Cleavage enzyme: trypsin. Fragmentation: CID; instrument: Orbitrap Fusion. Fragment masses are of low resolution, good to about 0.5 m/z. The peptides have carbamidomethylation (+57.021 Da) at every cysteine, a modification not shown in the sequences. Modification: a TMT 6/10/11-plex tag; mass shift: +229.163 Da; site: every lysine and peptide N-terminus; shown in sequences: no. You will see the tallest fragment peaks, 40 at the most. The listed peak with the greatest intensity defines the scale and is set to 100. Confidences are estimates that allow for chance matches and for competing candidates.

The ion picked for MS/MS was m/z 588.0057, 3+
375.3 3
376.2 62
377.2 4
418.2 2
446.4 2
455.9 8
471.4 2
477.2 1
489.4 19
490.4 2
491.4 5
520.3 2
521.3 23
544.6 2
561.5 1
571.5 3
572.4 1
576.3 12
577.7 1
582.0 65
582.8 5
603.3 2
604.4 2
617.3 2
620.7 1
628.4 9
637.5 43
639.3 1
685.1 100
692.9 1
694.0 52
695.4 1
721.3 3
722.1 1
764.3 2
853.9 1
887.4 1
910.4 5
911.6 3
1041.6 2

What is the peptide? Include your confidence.
* NPPTTIGMMTLK	99%

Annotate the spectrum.
  376.2 y1
  489.4 y2
  721.3 y4
  910.4 b7
  455.9 b7 2+
  1041.6 b8
  637.5 b10 2+
  694.0 b11 2+
  628.4 b10-H2O 2+
  685.1 b11-H2O 2+
  521.3 b8 2+ or b3-NH3
  582.0 parent-H2O 3+
  377.2 y1 isotope
  490.4 y2 isotope
  722.1 y4 isotope
  911.6 b7 isotope

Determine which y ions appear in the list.
y1, y2 and y4.

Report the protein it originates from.
Telomeric repeat-binding factor 2 (TERF2, Q15554), residues 320 to 331.

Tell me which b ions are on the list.
b7, b8, b10 and b11.